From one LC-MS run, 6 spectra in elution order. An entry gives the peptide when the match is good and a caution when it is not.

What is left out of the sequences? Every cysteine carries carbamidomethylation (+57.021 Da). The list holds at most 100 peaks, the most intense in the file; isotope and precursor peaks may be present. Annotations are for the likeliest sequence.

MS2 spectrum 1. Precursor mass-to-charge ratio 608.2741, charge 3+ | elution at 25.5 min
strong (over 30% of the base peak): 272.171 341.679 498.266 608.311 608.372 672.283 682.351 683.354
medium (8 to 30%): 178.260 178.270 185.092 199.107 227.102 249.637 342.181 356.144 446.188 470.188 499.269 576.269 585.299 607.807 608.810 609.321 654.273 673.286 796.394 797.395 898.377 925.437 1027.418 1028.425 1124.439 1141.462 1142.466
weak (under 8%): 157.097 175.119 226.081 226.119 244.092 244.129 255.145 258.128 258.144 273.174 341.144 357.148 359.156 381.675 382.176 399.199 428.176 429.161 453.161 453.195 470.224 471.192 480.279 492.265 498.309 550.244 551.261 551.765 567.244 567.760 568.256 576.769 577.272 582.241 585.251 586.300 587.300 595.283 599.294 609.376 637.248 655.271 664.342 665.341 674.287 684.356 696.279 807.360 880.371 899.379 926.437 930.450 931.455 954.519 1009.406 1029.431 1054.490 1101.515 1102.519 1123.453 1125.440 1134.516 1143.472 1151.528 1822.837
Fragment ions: 175.119 y1+; 272.171 y2+; 498.266 y4+; 249.637 y4++; 585.299 y5+; 682.351 y6+; 341.679 y6++; 796.394 y7+; 925.437 y8+; 1151.528 y10+; 576.269 y10++; 244.129 b2+; 359.156 b3+; 446.188 b4+; 672.283 b6+; 898.377 b8+; 1027.418 b9+; 1141.462 b10+; 255.145 y2-NH3+; 664.342 y6-H2O+; 567.760 y10-NH3++; 226.119 b2-H2O+; 227.102 b2-NH3+; 341.144 b3-H2O+; 428.176 b4-H2O+; 429.161 b4-NH3+; 654.273 b6-H2O+; 880.371 b8-H2O+; 1009.406 b9-H2O+; 1123.453 b10-H2O+; 1124.439 b10-NH3+; 157.097 int. SP-CO; 185.092 int. SP; 226.081 int. EN-H2O; 244.092 int. EN; 356.144 int. EPE; 453.195 int. PEPE; 470.188 int. PEEN; 567.244 int. PEENP; 582.241 int. PEPEE; 696.279 int. PEPEEN; 273.174 y2+ M+1; 342.181 y6++ M+1; 357.148 int. EPE M+1; 471.192 int. PEEN M+1; 499.269 y4+ M+1; 576.769 y10++ M+1; 577.272 y10++ M+2; 586.300 y5+ M+1; 587.300 y5+ M+2; 655.271 b6-H2O+ M+1; 665.341 y6-H2O+ M+1; 673.286 b6+ M+1; 674.287 b6+ M+2; 683.354 y6+ M+1; 684.356 y6+ M+2; 797.395 y7+ M+1; 899.379 b8+ M+1; 926.437 y8+ M+1; 1028.425 b9+ M+1; 1029.431 b9+ M+2; 1125.440 b10-NH3+ M+1; 1142.466 b10+ M+1; 1143.472 b10+ M+2
Top candidate: DKDSPEPEENPSPEPR
Conf.: 0.75

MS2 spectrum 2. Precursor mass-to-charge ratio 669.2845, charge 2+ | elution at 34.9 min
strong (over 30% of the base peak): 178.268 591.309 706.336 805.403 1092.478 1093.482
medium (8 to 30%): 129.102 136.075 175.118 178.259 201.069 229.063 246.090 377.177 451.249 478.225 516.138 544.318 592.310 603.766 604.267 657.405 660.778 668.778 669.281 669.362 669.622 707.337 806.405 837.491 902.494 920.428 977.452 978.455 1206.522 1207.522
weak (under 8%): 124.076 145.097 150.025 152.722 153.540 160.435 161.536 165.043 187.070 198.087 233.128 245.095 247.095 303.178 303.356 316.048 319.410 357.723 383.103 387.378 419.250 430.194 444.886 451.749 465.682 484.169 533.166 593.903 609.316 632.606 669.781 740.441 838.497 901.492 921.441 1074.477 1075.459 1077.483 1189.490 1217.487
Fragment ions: 175.118 y1+; 377.177 y3+; 478.225 y4+; 591.309 y5+; 706.336 y6+; 805.403 y7+; 920.428 y8+; 977.452 y9+; 1092.478 y10+; 1206.522 y11+; 603.766 y11++; 246.090 b2+; 533.166 b5+; 1074.477 y10-H2O+; 1075.459 y10-NH3+; 1189.490 y11-NH3+; 229.063 b2-NH3+; 516.138 b5-NH3+; 669.281 parent++; 247.095 b2+ M+1; 592.310 y5+ M+1; 604.267 y11++ M+1; 669.781 parent++ M+1; 707.337 y6+ M+1; 806.405 y7+ M+1; 978.455 y9+ M+1; 1093.482 y10+ M+1; 1207.522 y11+ M+1
Top candidate: MNN(deam)GDVDLTSDR
Conf.: 0.99
Precursor mass error: -1.5 ppm; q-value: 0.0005; Protein: Contactin-1 (CNTN1, A0A096MQ08); Residues: 113-124

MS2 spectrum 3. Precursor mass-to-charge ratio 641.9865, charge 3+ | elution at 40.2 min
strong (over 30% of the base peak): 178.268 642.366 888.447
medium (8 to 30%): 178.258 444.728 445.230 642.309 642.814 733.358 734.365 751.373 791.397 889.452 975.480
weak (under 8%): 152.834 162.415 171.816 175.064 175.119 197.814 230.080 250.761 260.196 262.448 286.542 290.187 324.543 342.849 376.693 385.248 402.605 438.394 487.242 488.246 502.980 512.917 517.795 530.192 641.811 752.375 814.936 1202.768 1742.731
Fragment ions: 260.196 y2+; 791.397 y6+; 888.447 y7+; 444.728 y7++; 975.480 y8+; 488.246 y8++; 751.373 b7+; 733.358 b7-H2O+; 530.192 int. PCE(me)E; 445.230 y7++ M+1; 734.365 b7-H2O+ M+1; 752.375 b7+ M+1; 889.452 y7+ M+1
Top candidate: LDHALNSPTSPCE(me)EVIK
Conf.: 0.20
Other possibilities: LDHALNSPTSPCEE(me)VIK (prob. 0.20)
Same sequence; the site is what is uncertain.

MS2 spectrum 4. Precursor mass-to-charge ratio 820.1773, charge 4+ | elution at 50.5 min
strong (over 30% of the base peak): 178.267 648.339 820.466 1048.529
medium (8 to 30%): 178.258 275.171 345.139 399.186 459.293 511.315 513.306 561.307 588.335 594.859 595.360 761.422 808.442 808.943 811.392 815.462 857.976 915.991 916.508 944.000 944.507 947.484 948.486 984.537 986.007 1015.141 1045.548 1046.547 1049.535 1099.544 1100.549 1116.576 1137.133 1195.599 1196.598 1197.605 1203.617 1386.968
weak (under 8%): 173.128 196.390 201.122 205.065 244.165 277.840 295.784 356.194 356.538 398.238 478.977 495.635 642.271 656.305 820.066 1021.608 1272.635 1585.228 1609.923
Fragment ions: 275.171 y2+; 459.293 y4+; 588.335 y5+; 815.462 y7+; 916.508 y8+; 1045.548 y9+; 1116.576 y10+; 1203.617 y11+; 594.859 b11++; 808.442 b16++; 857.976 b17++; 944.000 b19++; 1272.635 y12-H2O+; 986.007 b20-NH3++; 345.139 int. ETN; 356.194 int. QLN; 595.360 b11++ M+1; 808.943 b16++ M+1; 944.507 b19++ M+1; 1046.547 y9+ M+1
Top candidate: KKPTPIQLNPAPDGSAVN(deam)GTSSAETNLEALQK
Conf.: 0.80
Other possibilities: KKPTPIQLN(deam)PAPDGSAVNGTSSAETNLEALQK (prob. 0.05)
Same sequence; the site is what is uncertain.
Protein: Dual specificity mitogen-activated protein kinase kinase 1 (MAP2K1, A0A2I3LF26); Residues: 4-35

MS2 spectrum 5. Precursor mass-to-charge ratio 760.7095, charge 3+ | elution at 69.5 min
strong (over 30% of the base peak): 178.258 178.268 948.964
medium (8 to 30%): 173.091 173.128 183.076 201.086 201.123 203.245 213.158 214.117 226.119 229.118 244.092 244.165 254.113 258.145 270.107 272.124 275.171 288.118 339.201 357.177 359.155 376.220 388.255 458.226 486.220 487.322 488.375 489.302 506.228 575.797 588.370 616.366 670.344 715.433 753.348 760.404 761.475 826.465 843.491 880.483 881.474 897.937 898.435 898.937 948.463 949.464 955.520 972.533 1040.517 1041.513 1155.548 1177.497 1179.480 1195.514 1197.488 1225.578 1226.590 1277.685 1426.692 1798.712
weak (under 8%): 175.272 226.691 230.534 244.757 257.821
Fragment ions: 275.171 y2+; 388.255 y3+; 487.322 y4+; 244.165 y4++; 616.366 y5+; 715.433 y6+; 843.491 y7+; 972.533 y8+; 897.937 y16++; 948.463 y17++; 1040.517 y19++; 201.086 b2+; 272.124 b3+; 1195.514 b12+; 258.145 y2-NH3+; 826.465 y7-NH3+; 183.076 b2-H2O+; 254.113 b3-H2O+; 1177.497 b12-H2O+; 173.091 a2+; 244.092 int. GAD; 357.177 int. EQV; 486.220 int. DLEQ; 898.435 y16++ M+1; 898.937 y16++ M+2; 948.964 y17++ M+1; 949.464 y17++ M+2
Top candidate: EAALTSEEVGADLEQVEVLQK with a sodium ion in place of a proton (+21.982 Da) (unlocalised)
Conf.: 0.90
Protein: Spectrin alpha chain, non-erythrocytic 1 (SPTAN1, A0A2I3MT40); Residues: 1247-1267

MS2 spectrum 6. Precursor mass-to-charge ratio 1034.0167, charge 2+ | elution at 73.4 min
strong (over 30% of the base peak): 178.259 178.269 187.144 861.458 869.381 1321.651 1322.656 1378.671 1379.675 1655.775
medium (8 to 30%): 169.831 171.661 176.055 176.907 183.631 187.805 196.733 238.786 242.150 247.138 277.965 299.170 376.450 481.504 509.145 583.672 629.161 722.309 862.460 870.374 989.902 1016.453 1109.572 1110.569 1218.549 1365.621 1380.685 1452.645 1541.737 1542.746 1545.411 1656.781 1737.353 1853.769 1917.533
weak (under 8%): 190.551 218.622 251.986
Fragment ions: 861.458 y8+; 1109.572 y10+; 1321.651 y12+; 1378.671 y13+; 1541.737 y14+; 1655.775 y15+; 242.150 b2+; 299.170 b3+; 862.460 y8+ M+1; 1110.569 y10+ M+1; 1322.656 y12+ M+1; 1379.675 y13+ M+1; 1380.685 y13+ M+2; 1542.746 y14+ M+1; 1656.781 y15+ M+1
Top candidate: LQGINYGPDFTPSFANLGR
Conf.: 0.90
Precursor mass error: -1.6 ppm; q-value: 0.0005; Protein: Eukaryotic translation initiation factor 4 gamma 1 (EIF4G1, A0A2I3LXF0); Residues: 662-680

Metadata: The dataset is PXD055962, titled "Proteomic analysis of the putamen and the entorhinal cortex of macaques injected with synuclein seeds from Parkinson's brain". Conditions of this sample: organism: Papio (baboon). Digestion protease: trypsin. Spectra from Orbitrap Fusion Lumos, fragmentation method HCD.